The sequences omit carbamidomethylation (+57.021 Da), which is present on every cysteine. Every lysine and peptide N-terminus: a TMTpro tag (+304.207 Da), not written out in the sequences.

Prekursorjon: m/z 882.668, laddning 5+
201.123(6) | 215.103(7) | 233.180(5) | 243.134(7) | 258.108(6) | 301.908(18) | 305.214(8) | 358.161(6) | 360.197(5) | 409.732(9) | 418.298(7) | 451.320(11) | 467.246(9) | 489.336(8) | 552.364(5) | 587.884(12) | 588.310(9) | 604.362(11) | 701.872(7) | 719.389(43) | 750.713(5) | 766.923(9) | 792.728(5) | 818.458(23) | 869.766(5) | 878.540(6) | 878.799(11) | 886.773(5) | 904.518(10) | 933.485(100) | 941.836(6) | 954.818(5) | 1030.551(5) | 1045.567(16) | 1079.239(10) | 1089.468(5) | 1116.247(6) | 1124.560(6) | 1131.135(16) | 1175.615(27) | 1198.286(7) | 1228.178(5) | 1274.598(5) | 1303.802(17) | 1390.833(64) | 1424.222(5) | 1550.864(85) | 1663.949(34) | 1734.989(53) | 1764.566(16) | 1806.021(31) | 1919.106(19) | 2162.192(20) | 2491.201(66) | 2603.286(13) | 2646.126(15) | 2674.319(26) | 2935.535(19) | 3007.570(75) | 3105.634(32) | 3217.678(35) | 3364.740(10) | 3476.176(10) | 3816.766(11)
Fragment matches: 215.103 is DV internal, 243.134 is LE internal, 258.108 is EQ internal, 305.214 is intact tag, 358.161 is DLE internal, 418.298 is b1, 451.320 is y1, 489.336 is b2, 552.364 is y7++, 587.884 is y8++, 604.362 is b3, 719.389 is b4, 766.923 is y11-H2O++, 792.728 is b20+++, 818.458 is b5, 933.485 is b6, 1124.560 is b18++, 1131.135 is y19++, 1175.615 is b8, 1228.178 is y21++, 1303.802 is y9, 1390.833 is y10, 1550.864 is y11, 1663.949 is y12, 1734.989 is y13, 1806.021 is y14, 1919.106 is y15, 2162.192 is y18, 2491.201 is b21, 3007.570 is y26, 3217.678 is y28-NH3
Candidate: LADDVDLEQVANETHGHVGADLAALCSEAALQAIRK [almost certain]
PTMs: only the fixed ones
Theoretical neutral mass: 4408.2942 Da
Matched intensity: 71%
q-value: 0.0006
Neutral mass: 4408.304 Da
Order taken from the database: L7-E8, Q9-V10, A11-H15, G16-H17, G19-A20, A30-R35

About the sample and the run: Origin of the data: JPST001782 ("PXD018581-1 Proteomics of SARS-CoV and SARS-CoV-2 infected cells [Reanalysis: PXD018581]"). Sample conditions: organism: Homo sapiens; strain: H1299; material: cells. For digestion, trypsin was used. Instrument = Q Exactive HF-X.